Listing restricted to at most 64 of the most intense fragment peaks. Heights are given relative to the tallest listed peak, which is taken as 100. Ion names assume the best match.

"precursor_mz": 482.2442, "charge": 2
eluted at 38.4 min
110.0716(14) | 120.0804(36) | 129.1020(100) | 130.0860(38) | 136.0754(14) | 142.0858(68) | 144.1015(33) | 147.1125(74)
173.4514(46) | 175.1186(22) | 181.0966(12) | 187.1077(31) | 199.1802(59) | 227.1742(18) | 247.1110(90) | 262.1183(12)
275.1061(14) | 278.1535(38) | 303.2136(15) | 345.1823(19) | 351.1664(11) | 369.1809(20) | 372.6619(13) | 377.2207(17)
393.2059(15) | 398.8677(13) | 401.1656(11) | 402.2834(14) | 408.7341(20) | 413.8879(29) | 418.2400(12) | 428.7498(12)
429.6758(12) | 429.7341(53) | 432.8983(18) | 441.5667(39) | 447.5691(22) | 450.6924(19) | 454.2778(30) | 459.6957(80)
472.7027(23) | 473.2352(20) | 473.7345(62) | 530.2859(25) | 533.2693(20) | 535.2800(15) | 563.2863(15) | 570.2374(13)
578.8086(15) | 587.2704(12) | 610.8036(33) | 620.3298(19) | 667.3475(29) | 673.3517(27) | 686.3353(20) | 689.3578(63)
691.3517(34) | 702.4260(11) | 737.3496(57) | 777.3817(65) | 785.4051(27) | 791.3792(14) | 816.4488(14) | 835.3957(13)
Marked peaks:
129.1020	y1-H2O
130.0860	y1-NH3
147.1125	y1
278.1535	y2
377.2207	y3
401.1656	internal GEDV
473.2352	precursor-H2O++
473.7345	precursor-NH3++
570.2374	b5-NH3
587.2704	b5
686.3353	b6
777.3817	y7
Candidates:
1) K[Carboxymethyl]GEDVVMK [0.70]

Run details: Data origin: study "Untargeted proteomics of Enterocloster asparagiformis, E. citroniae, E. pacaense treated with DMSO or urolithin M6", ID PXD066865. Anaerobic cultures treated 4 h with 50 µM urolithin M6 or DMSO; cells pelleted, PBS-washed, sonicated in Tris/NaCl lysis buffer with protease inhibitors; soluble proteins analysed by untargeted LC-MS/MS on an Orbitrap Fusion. Sample conditions: material: cell lysate; treatment: vehicle (DMSO); time: 4 h. The protease used was trypsin. Note that the instrument was Orbitrap Fusion.